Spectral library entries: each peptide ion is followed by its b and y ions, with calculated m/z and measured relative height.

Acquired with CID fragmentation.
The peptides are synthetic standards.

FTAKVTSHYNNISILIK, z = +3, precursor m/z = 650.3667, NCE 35
249.123(0.082) "b2"
260.197(0.113) "y2"
274.166(0.021) "b5²⁺"
320.160(0.021) "b3"
324.689(0.010) "b6²⁺"
343.744(0.021) "y6²⁺"
368.205(0.021) "b7²⁺"
373.281(0.093) "y3"
400.766(0.021) "y7²⁺"
436.735(0.320) "b8²⁺"
448.255(0.052) "b4"
457.787(0.021) "y8²⁺"
486.365(0.072) "y4"
518.267(0.247) "b9²⁺"
539.319(0.093) "y9²⁺"
547.324(0.144) "b5"
573.397(0.330) "y5"
575.288(0.216) "b10²⁺"
607.848(0.124) "y10²⁺"
632.309(0.474) "b11²⁺"
686.481(0.227) "y6"
688.852(0.155) "b12²⁺"
701.888(0.371) "y12²⁺"
732.367(0.175) "b13²⁺"
735.404(0.134) "b7"
751.422(0.742) "y13²⁺"
788.910(0.422) "b14²⁺"
800.524(0.309) "y7"
815.470(0.453) "y14²⁺"
845.452(0.587) "b15²⁺"
850.988(1.000) "y15²⁺"
872.462(0.237) "b8"
901.512(0.299) "y16²⁺"
914.567(0.660) "y8"
1035.526(0.021) "b9"
1077.630(0.381) "y9"
1149.569(0.021) "b10"
1214.689(0.010) "y10"
1301.721(0.010) "y11"

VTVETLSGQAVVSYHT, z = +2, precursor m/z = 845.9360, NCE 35
257.124(0.060) "y2"
300.192(0.010) "b3"
420.188(0.060) "y3"
429.234(0.040) "b4"
481.241(0.010) "y9²⁺"
507.220(1.000) "y4"
524.757(0.030) "y10²⁺"
530.282(0.030) "b5"
581.299(0.060) "y11²⁺"
606.288(0.760) "y5"
631.822(0.020) "y12²⁺"
643.366(0.170) "b6"
696.344(0.050) "y13²⁺"
705.357(0.280) "y6"
730.398(0.120) "b7"
745.878(0.100) "y14²⁺"
776.394(0.330) "y7"
786.407(0.380) "b15²⁺"
787.420(0.200) "b8"
796.402(0.030) "y15²⁺"
904.452(0.150) "y8"
915.478(0.120) "b9"
961.474(0.640) "y9"
986.515(0.230) "b10"
1048.506(0.820) "y10"
1085.584(0.450) "b11"
1161.590(0.160) "y11"
1184.652(0.710) "b12"
1262.638(0.150) "y12"
1271.684(0.060) "b13"
1391.680(0.070) "y13"
1434.747(0.030) "b14"
1490.749(0.020) "y14"

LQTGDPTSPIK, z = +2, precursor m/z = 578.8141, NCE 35
242.150(0.393) "b2"
343.198(0.095) "b3"
357.250(0.095) "y3"
400.219(0.012) "b4"
444.282(0.048) "y4"
515.246(0.155) "b5"
522.272(0.083) "y10²⁺"
642.382(0.464) "y6"
713.346(0.024) "b7"
757.409(0.060) "y7"
800.378(0.060) "b8"
814.430(0.298) "y8"
897.431(0.131) "b9"
915.478(1.000) "y9"
1010.515(0.036) "b10"

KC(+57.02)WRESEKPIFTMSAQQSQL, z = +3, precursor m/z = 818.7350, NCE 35
260.160(0.033) "y2"
347.193(0.033) "y3"
475.251(0.050) "y4"
488.719(0.050) "b7²⁺"
552.766(0.283) "b8²⁺"
601.293(0.033) "b9²⁺"
603.310(0.033) "y5"
631.313(0.033) "b4"
657.835(0.267) "b10²⁺"
674.347(0.017) "y6"
731.369(0.450) "b11²⁺"
760.356(0.100) "b5"
761.379(0.117) "y7"
781.893(0.200) "b12²⁺"
804.409(0.050) "y14²⁺"
847.388(0.350) "b6"
847.925(0.100) "y15²⁺"
890.929(0.133) "b14²⁺"
892.419(0.100) "y8"
926.448(0.350) "b15²⁺"
976.431(0.100) "b7"
990.477(0.683) "b16²⁺"
993.467(0.067) "y9"
1054.506(1.000) "b17²⁺"
1083.536(0.067) "y18²⁺"
1098.022(0.716) "b18²⁺"
1104.526(0.067) "b8"
1140.535(0.067) "y10"
1162.052(0.067) "b19²⁺"
1163.551(0.467) "y19²⁺"
1350.672(0.067) "y12"

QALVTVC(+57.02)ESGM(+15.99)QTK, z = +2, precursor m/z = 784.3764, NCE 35
248.160(0.040) "y2"
313.187(0.130) "b3"
376.219(0.040) "y3"
412.255(0.130) "b4"
478.694(0.250) "y8²⁺"
513.303(0.110) "b5"
523.254(0.080) "y4"
528.228(0.050) "y9²⁺"
578.752(0.120) "y10²⁺"
580.276(0.200) "y5"
612.372(0.270) "b6"
628.286(0.090) "y11²⁺"
667.308(0.270) "y6"
684.828(0.170) "y12²⁺"
720.347(0.220) "y13²⁺"
772.402(0.080) "b7"
796.351(0.150) "y7"
901.445(0.050) "b8"
956.381(1.000) "y8"
988.477(0.060) "b9"
1045.498(0.010) "b10"
1055.450(0.350) "y9"
1156.497(0.930) "y10"
1192.534(0.060) "b11"
1255.566(0.270) "y11"
1320.592(0.050) "b12"
1368.650(0.090) "y12"
1421.640(0.080) "b13"
1439.687(0.030) "y13"